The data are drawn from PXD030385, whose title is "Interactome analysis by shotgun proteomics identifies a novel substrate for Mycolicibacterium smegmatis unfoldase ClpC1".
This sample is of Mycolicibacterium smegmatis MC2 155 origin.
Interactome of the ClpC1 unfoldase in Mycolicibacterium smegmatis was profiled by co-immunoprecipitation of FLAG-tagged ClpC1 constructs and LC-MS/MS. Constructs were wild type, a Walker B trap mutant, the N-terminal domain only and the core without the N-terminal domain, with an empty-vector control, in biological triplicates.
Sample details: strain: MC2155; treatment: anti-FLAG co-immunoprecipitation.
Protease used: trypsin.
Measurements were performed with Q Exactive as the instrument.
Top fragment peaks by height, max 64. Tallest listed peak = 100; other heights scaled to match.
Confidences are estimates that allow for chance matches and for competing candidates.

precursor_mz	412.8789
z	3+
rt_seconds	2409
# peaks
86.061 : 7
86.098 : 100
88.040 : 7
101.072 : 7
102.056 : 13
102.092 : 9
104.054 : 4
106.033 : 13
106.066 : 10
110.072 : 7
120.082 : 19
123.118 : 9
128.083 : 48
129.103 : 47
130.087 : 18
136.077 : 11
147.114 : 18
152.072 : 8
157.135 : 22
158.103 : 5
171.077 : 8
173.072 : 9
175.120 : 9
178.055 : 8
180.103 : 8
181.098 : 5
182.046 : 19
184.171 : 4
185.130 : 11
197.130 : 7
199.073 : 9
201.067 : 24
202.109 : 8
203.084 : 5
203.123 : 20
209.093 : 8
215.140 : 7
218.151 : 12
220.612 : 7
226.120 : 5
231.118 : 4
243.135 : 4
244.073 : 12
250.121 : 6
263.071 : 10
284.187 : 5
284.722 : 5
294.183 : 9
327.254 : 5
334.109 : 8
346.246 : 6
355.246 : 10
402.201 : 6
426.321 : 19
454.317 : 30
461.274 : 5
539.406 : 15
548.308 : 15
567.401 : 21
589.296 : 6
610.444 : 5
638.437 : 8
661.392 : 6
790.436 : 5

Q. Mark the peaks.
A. 147.114 (y(1) +K) | 218.151 (y(2) +A) | 346.246 (y(3) +K) | 461.274 (y(4) +D) | 548.308 (y(5) +S) | 661.392 (y(6) +L) | 790.436 (y(7) +E) | 263.071 (b(2) +DM[Oxidation]) | 334.109 (b(3) +A) | 129.103 (y(1)-H2O) | 130.087 (y(1)-NH3) | 199.073 (b(2)-CH4SO) | 88.040 (a(1)) | 402.201 (internal-SDKA) | 86.098 (immonium L/I) | 102.056 (immonium E) | 104.054 (immonium M)

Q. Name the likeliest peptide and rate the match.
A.
* DM[Oxidation]ALELSDKAK, high, 99%

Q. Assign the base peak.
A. At m/z 86.098 the ion is immonium L/I, which denotes the immonium ion of leucine or isoleucine.

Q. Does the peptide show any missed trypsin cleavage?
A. 1 altogether: after K9.